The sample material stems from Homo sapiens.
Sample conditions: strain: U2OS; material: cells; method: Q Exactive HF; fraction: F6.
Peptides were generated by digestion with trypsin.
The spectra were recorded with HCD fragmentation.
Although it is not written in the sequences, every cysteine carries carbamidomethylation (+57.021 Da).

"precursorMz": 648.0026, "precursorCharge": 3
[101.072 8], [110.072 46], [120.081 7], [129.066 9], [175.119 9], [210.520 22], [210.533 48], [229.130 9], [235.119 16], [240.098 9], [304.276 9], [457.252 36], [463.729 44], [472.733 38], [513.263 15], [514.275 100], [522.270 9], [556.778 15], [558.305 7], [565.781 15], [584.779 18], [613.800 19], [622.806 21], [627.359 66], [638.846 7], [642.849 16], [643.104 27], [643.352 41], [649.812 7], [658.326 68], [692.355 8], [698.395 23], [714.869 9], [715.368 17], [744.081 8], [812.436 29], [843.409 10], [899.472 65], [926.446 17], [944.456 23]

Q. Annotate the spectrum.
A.
y1 +R 175.119
y4 +PQG 457.252
y4^2 229.130
y5 +G 514.275
y6 +L 627.359
y7 +A 698.395
y8 +N 812.436
y9 +S 899.472
b7 843.409
b8 +T 944.456
b8^2 472.733
b9^2 +V 522.270
b10^2 +S 565.781
b11^2 +N 622.806
b12^2 +A 658.326
b13^2 +L 714.869
b8-H2O 926.446
b8-H2O^2 463.729
b9-H2O^2 513.263
b10-H2O^2 556.778
b11-H2O^2 613.800
b12-NH3^2 649.812
imm(Q) 101.072
imm(H) 110.072

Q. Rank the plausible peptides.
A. HRGYLSETVSNALGPQGR
Reliability: 98%